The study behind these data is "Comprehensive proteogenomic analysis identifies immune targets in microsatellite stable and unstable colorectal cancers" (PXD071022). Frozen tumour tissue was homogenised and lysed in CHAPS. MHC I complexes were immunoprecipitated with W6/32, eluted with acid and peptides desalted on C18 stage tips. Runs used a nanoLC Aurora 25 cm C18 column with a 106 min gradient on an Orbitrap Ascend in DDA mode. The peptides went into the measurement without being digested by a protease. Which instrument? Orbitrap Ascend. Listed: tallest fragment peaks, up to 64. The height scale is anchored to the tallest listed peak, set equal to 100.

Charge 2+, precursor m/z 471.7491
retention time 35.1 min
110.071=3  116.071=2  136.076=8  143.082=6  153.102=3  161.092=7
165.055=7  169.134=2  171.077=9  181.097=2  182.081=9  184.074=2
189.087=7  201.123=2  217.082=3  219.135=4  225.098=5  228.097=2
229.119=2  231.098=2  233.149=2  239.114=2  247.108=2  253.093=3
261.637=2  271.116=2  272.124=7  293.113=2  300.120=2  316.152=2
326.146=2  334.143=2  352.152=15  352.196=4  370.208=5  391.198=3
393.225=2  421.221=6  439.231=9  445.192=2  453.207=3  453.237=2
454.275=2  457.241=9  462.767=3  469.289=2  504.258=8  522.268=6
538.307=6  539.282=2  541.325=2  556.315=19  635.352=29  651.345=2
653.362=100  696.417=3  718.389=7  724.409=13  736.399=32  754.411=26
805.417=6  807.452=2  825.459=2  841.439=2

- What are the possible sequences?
  TSTPVSHTL
How sure: almost certain

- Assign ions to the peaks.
  y6 653.36 | y7-H2O 736.40 | y6-H2O 635.35 | y7 754.41 | y5 556.32 | b2-H2O 171.08 | y4-H2O 439.23 | y4 457.24 | a2 161.09 | b2 189.09 | b3-H2O 272.12 | internal PVSHT 522.27 | y8^2+ 421.22 | y3 370.21 | internal SH 225.10 | y3-H2O 352.20 | imm. H 110.07 | internal SHT 326.15 | internal HT 239.11 | y2 233.15 | y8 841.44

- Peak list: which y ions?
  y2, y3, y4, y5, y6, y7 and y8.

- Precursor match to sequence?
  +1.9 ppm, based on a calculated m/z of 471.7482.

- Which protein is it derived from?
  Mucin-17 (MUC17, Q685J3), residues 986 to 994.